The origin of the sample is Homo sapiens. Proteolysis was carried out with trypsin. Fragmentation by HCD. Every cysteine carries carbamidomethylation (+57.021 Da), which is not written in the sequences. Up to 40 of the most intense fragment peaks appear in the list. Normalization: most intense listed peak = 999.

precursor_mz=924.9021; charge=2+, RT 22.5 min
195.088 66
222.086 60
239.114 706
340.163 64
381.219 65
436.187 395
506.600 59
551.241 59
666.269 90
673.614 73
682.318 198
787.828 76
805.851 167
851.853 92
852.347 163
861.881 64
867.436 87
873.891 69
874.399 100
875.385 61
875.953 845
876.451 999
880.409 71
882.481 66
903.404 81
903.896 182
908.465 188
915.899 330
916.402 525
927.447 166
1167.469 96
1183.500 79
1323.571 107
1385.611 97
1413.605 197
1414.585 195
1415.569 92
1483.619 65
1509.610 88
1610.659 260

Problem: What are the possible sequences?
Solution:
1. THTGERPFPCTECEK	confident

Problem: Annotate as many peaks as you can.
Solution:
436.187  y3 +CEK
666.269  y5 +TE
1167.469  y9
1323.571  y10 +R
805.851  y13^2 +TGE
239.114  b2 +TH
340.163  b3 +T
682.318  b6 +GER
1413.605  b12
851.853  b14^2 +CE
915.899  parent-18^2
916.402  parent-17^2
852.347  b14^2+i

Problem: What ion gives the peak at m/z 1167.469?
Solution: The peak at m/z 1167.469 is y9: the last 9 residues (PFPCTECEK), charge 1+.